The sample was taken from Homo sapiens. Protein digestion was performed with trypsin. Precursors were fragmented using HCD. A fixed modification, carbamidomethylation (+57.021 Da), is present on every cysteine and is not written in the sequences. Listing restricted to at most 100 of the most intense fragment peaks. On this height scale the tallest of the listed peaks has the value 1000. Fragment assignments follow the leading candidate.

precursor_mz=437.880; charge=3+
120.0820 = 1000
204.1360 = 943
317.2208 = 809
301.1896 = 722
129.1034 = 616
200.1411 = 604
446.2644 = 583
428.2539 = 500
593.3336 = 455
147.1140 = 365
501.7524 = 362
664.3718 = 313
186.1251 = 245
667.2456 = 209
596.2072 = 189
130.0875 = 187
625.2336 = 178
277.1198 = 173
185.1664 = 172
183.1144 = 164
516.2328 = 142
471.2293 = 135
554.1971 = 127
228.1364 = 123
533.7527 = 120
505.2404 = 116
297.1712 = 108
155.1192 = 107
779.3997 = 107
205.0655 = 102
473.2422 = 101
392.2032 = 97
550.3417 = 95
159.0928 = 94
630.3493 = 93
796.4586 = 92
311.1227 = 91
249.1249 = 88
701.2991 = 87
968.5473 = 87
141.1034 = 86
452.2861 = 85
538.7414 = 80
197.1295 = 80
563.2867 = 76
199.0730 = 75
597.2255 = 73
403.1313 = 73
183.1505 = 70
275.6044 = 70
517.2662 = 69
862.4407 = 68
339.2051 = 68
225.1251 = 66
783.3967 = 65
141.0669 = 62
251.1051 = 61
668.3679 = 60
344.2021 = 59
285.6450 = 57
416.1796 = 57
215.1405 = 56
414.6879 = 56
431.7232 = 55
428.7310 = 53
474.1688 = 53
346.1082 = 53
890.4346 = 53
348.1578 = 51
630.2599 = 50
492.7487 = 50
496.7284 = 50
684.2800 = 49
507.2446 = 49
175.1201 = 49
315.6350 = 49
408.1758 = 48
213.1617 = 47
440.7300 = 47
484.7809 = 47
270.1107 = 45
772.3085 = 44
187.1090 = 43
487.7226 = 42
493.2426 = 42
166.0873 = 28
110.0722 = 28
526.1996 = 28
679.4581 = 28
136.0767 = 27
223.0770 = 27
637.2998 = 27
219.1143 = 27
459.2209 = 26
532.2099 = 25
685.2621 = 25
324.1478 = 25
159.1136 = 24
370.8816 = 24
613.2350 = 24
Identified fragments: imm F = 120.0820 | y1-H2O = 129.1034 | y1-NH3 = 130.0875 | y1 = 147.1140 | y3²⁺ = 159.1136 | y2-H2O = 186.1251 | y2-NH3 = 187.1090 | a2 = 200.1411 | y2 = 204.1360 | internal GM[Oxidation] = 205.0655 | internal AF = 219.1143 | b2 = 228.1364 | internal FE-CO = 249.1249 | internal FE = 277.1198 | y5²⁺ = 297.1712 | y3 = 317.2208 | internal AFE = 348.1578 | y4-H2O = 428.2539 | y8-H2O²⁺ = 431.7232 | y8²⁺ = 440.7300 | y4 = 446.2644 | y9-H2O²⁺ = 505.2404 | y10-H2O²⁺ = 533.7527 | y5 = 593.3336 | b6-H2O = 630.2599 | y6 = 664.3718 | b7-H2O = 701.2991 | y7 = 779.3997 | y8-H2O = 862.4407
Top candidate: NLGM[Oxidation]TDAFELGK
Posterior probability: 0.90
Modifications: oxidation on M4
Monoisotopic mass: 1310.6177 Da
Bonds covered: 9 of 11
Protein's organism: Homo sapiens